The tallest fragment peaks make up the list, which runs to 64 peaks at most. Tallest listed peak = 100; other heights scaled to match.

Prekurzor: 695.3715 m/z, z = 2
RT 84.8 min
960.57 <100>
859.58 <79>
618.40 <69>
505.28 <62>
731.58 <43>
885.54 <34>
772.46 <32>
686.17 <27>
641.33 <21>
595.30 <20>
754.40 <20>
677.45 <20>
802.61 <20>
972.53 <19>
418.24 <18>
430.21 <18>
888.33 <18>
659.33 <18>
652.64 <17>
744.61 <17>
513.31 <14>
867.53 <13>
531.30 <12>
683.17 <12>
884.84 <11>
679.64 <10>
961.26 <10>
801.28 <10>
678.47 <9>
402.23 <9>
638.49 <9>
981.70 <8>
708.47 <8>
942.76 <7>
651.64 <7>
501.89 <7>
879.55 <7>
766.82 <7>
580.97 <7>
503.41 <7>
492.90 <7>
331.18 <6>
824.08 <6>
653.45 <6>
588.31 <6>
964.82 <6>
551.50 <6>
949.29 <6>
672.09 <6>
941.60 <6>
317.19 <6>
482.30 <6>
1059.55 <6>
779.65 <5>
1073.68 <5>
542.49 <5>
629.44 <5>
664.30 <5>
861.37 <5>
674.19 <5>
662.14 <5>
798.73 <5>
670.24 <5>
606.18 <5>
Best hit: GGSDITGAIISSGVR - 0.99
PTMs: none; Calculated mass: 1388.7260 Da; Mass error: +1.8 ppm; Explained intensity: 65%; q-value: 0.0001; Source protein: Aspartokinase (thrA, A0A0H3KCK0); Species: Staphylococcus aureus; Residues whose order the peaks leave open: S3-D4, G13-R15
Fragment assignments: y3 +GVR at 331.18, y4 +S at 418.24, y5 +S at 505.28, y6 +I at 618.40, y7 +I at 731.58, y8 +A at 802.61, y9 +G at 859.58, y10 +T at 960.57, y11 +I at 1073.68, y13 2+ +SD at 638.49, b4 at 317.19, b5 +I at 430.21, b6 +T at 531.30, b7 +G at 588.31, b8 +A at 659.33, b9 +I at 772.46, b10 +I at 885.54, b11 +S at 972.53, b12 +S at 1059.55, b6-H2O at 513.31, b8-H2O at 641.33, b9-H2O at 754.40, b10-H2O at 867.53, a5 at 402.23, a6 at 503.41

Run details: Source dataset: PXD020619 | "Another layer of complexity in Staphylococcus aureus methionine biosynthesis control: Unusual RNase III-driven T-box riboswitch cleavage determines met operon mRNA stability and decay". Sample origin: Staphylococcus aureus subsp. aureus str. Newman. Peptides were produced with trypsin as the protease. The fragments were produced by CID. Low-resolution MS/MS; allow 0.5 m/z on fragment masses.